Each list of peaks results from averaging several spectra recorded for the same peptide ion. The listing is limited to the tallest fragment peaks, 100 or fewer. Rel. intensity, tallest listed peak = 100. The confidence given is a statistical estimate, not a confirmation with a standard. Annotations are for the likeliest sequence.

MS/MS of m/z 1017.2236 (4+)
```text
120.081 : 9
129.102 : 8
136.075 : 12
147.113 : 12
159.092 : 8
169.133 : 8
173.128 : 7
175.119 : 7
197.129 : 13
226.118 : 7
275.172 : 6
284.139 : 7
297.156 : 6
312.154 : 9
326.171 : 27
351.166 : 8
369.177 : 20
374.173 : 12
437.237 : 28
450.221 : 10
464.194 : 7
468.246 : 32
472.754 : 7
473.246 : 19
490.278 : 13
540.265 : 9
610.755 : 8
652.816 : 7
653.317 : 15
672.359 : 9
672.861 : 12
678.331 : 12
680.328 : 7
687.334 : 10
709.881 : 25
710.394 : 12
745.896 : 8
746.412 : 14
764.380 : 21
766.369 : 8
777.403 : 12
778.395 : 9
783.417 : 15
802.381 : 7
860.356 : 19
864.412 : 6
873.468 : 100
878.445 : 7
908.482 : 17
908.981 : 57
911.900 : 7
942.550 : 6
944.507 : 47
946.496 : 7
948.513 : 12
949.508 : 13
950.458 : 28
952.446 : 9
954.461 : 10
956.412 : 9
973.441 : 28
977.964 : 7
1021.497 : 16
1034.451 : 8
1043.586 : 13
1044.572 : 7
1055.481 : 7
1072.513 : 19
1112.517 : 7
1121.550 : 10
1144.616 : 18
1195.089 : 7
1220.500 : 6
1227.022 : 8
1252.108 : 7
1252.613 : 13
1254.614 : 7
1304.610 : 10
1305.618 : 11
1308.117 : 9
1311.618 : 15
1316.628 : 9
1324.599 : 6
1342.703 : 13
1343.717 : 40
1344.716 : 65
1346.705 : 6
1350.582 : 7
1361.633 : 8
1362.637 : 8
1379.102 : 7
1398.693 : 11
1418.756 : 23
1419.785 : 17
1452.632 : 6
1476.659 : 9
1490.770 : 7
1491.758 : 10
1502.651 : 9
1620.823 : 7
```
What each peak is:
873.47 y8
1344.72 y13
944.51 y9
437.24 y8++
1144.62 y11
1043.59 y10
1252.61 y24++
147.11 y1
672.86 y13++
1121.55 y22++
956.41 b8-H2O
120.08 imm F
1308.12 y25-H2O++
129.10 y1-H2O
1044.57 y10 13C
1195.09 y23++
472.75 y9++
226.12 b2-H2O
1055.48 b9-H2O
297.16 internal PAQ
1452.63 b26-H2O++
Interpretation: DKNDN[Deamidated]C[Carbamidomethyl]IIVC[Carbamidomethyl]SIEN[Deamidated]FDAMGIHTGDSITVAPAQTLTDK
Probability: 0.45
Also possible: DKN[Deamidated]DNC[Carbamidomethyl]IIVC[Carbamidomethyl]SIEN[Deamidated]FDAMGIHTGDSITVAPAQTLTDK (confidence 0.35); DKN[Deamidated]DN[Deamidated]C[Carbamidomethyl]IIVC[Carbamidomethyl]SIENFDAMGIHTGDSITVAPAQTLTDK (confidence 0.10)
These differ only in where the modification sits.

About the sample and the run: Taxon: Escherichia coli. Fragmented by HCD.